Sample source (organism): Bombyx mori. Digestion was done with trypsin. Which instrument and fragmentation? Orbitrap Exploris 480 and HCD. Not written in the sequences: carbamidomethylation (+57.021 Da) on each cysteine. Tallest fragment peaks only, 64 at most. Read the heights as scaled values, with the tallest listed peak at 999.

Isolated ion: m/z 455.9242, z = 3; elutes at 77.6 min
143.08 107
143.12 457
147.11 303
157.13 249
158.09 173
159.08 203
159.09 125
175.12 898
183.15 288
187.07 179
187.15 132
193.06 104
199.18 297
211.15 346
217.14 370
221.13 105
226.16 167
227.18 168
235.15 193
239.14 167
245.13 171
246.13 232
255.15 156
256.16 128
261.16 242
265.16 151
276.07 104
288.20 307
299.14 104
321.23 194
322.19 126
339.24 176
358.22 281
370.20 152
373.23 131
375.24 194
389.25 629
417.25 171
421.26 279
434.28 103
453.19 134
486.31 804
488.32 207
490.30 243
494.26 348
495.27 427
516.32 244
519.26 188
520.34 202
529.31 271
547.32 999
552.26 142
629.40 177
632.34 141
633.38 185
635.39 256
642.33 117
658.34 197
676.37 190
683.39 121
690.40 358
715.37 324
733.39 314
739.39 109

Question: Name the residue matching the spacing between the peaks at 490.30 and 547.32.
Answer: Spacing 57.02 -> glycine (G), residue mass 57.02.

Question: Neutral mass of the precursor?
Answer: The neutral mass is 1364.751 Da, from (m/z − 1.00728) × 3.

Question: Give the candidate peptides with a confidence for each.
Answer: KPLFFGEGTTLR - firm

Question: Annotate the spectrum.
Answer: 158.09 [y1-NH3], 159.08 [int GT], 175.12 [y1], 183.15 [int PL-CO], 187.07 [int GE], 211.15 [int PL], 226.16 [b2], 235.15 [b4-NH3++], 265.16 [y5-H2O++], 288.20 [y2], 321.23 [b3-H2O], 339.24 [b3], 358.22 [int PLF], 389.25 [y3], 486.31 [b4], 490.30 [y4], 529.31 [y5-H2O], 547.32 [y5], 633.38 [b5], 676.37 [y6], 690.40 [b6], 715.37 [y7-H2O], 733.39 [y7]

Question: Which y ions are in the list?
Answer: y1, y2, y3, y4, y5, y6 and y7.

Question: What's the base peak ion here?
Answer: m/z 547.32, ion y5, the last 5 residues (GTTLR), charge 1+.

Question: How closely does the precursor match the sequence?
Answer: Compared with the calculated m/z (455.9224), the error amounts to +4.0 ppm.